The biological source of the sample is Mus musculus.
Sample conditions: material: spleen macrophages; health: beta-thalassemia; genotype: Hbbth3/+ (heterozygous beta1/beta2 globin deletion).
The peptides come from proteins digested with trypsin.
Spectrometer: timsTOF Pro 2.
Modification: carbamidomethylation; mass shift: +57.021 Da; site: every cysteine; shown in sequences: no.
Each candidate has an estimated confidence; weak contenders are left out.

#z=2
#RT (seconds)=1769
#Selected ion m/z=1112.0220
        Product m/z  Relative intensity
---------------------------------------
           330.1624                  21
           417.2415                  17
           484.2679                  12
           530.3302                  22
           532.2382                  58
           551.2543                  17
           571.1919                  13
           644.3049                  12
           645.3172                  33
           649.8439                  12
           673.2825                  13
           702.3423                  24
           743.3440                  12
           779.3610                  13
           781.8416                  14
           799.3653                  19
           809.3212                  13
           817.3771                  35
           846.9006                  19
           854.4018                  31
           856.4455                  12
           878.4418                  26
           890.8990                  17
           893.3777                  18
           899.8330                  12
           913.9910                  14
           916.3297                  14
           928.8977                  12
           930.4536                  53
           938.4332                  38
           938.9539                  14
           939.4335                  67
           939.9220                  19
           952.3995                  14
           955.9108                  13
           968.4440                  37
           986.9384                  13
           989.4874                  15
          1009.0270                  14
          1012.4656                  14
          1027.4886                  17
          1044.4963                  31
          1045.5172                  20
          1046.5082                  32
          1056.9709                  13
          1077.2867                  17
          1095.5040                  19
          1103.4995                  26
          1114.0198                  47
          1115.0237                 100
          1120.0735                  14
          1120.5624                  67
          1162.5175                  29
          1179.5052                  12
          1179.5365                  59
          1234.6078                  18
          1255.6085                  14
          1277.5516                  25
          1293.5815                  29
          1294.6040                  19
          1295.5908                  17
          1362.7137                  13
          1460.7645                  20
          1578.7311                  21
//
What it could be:
1) SLEW[Oxidation]IGDINPNNGGTSYNQK [about even, 40%]
2) anything else [about even, 60%]
Precursor neutral mass: 2222.029 Da
Fragment annotation:
- 854.40: y8
- 968.44: y9
- 1179.54: y11
- 1293.58: y12
- 1578.73: y15
- 330.16: b3
- 532.24: b4
- 645.32: b5
- 702.34: b6
- 817.38: b7
- 930.45: b8
- 1044.50: b9
- 1255.61: b11
- 779.36: y7-H2O
- 1162.52: y11-NH3
- 938.43: y17-H2O++
- 799.37: b7-H2O
- 1027.49: b9-NH3
- 1103.50: prec-NH3++